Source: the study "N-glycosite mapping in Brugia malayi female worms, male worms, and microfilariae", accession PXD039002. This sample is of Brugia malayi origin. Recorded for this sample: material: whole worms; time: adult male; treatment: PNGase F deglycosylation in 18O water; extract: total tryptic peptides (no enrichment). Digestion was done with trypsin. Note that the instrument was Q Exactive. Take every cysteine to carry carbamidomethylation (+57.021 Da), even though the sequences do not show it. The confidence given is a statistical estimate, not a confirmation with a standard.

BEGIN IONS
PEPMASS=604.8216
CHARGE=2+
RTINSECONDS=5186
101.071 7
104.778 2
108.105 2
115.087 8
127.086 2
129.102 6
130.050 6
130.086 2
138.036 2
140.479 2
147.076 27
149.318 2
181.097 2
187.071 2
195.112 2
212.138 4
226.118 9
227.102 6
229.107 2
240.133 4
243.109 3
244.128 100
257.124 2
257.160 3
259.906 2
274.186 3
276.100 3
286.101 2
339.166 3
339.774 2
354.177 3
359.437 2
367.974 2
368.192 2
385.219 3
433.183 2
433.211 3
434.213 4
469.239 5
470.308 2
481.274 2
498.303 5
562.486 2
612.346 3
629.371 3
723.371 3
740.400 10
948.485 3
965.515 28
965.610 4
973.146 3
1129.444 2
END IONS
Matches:
1. KQQINQPQPQ, probability 99%
Calculated monoisotopic mass: 1207.6309 Da
Precursor mass error: -1.9 ppm
Bond coverage: 7 of 9
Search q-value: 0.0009
Taxon: Brugia malayi
Specificity: one end was not made by the enzyme
Stretches of unproven order: K1-Q2, P7-Q8
Explained peaks: 101.07 [imm. Q], 130.05 [y1-NH3], 147.08 [y1], 226.12 [y2-H2O], 227.10 [y2-NH3], 240.13 [b2-NH3], 243.11 [NQ internal], 244.13 [y2], 257.12 [QQ internal], 257.16 [b2], 354.18 [y3-H2O], 368.19 [b3-NH3], 385.22 [b3], 469.24 [y4], 470.31 [a4], 481.27 [b4-NH3], 498.30 [b4], 612.35 [b5], 723.37 [b6-NH3], 740.40 [b6], 948.49 [b8-NH3], 965.52 [b8]